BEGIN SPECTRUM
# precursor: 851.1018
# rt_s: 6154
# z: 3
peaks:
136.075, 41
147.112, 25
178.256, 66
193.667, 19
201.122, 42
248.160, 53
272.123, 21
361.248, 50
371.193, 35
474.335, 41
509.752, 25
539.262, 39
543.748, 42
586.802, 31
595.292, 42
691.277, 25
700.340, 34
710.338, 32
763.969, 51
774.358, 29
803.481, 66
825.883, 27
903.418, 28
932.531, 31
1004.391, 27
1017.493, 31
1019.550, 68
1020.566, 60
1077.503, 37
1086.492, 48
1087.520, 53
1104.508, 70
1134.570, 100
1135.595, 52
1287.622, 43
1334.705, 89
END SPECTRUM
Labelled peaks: 147.112 = y1, 248.160 = y2, 361.248 = y3, 474.335 = y4, 803.481 = y7, 932.531 = y8, 1019.550 = y9, 1134.570 = y10, 1334.705 = y12, 1017.493 = b9, 1104.508 = b10, 1086.492 = b10-18, 543.748 = b10-18^2+, 1287.622 = b12-17, 700.340 = b13-18^2+, 1087.520 = b20-17^2+, 201.122 = SI internal, 136.075 = immonium Y
Leading candidate: YGELVHGFNSISLDSESELLLTK
Estimated confidence: very strong
Other candidates: none close
Modifications: none
Elemental formula: C114H179N27O39
Calculated mass: 2550.2853 Da
Order taken from the database: Y1-N9, S12-L13, S17-L19

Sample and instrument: Digestion of the proteins employed trypsin. Acquired with HCD fragmentation.